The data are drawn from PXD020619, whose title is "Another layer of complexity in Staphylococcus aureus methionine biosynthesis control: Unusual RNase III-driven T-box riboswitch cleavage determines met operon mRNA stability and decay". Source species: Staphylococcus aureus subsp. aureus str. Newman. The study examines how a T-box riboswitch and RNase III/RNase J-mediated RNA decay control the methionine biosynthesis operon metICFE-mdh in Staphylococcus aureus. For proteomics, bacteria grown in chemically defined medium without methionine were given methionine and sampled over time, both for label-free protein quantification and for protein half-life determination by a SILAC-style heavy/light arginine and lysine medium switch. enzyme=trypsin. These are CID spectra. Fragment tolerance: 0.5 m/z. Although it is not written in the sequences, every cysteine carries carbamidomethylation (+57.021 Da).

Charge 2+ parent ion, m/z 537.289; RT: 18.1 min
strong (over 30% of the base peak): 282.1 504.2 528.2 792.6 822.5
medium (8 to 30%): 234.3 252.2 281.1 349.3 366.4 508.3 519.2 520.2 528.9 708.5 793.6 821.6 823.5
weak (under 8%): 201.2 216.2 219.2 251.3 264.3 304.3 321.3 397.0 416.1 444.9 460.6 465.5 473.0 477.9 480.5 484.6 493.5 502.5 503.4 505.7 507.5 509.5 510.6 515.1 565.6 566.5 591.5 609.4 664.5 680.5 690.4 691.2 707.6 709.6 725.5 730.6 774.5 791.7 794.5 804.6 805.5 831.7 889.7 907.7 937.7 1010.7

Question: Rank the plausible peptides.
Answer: R(+10.01)DPETVNPK(+8.01)
Probability: 99%

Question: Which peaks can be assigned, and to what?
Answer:
mz,ion
234.3,y2-H2O
252.2,y2
264.3,b2-H2O
282.1,b2
349.3,y3-NH3
366.4,y3
397.0,y7++
465.5,y4
508.3,b4
509.5,b4 13C
528.2,prec-H2O++
566.5,y5
591.5,b5-H2O
609.4,b5
680.5,a6
708.5,b6
709.6,b6 13C
774.5,y7-H2O
792.6,y7
793.6,y7 13C
804.6,b7-H2O
822.5,b7
823.5,b7 13C
907.7,y8

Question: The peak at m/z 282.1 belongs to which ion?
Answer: The annotation at m/z 282.1 is b2, which stands for the first 2 residues (RD), charge 1+.

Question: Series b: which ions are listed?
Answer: b2, b4, b5, b6 and b7.

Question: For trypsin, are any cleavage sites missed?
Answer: Count: 0.

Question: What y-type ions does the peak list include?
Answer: y2, y3, y4, y5, y7 and y8.